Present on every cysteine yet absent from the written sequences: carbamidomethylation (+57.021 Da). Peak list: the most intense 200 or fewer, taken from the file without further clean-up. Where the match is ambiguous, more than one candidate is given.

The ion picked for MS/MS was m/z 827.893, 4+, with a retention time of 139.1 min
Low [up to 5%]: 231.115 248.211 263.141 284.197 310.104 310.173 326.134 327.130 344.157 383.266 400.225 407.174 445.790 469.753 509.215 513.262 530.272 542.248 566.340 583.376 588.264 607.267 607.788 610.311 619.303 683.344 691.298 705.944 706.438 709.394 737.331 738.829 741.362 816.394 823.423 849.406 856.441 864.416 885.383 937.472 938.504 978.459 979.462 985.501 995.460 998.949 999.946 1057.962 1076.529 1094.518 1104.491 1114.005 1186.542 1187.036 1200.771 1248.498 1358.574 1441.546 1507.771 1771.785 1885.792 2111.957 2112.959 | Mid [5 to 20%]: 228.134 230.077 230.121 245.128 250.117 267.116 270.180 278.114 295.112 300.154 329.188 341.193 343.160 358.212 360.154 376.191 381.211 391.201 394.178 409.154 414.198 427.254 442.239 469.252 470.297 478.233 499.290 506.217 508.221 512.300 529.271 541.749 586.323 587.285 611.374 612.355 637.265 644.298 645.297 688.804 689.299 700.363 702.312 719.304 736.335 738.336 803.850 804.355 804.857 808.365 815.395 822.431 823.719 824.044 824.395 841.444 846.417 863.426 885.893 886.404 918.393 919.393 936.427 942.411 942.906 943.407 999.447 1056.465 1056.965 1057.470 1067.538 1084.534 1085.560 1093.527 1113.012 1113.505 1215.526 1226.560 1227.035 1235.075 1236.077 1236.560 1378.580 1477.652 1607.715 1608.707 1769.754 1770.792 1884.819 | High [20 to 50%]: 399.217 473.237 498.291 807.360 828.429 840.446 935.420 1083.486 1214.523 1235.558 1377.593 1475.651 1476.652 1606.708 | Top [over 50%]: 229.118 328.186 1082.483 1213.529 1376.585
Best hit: no peptide assigned
Observed mass: 3307.543 Da

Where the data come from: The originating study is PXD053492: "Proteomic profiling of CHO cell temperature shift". Organism of origin: Cricetulus griseus. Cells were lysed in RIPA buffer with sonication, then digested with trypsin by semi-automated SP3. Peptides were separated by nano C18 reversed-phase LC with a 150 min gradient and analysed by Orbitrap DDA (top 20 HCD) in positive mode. The sample: strain: CHO-K1 (monoclonal antibody producing); material: cells; medium: SFM-II; treatment: temperature shift to 31 °C. The protease used was trypsin. Fragmentation was carried out by HCD, with Orbitrap Eclipse as the instrument.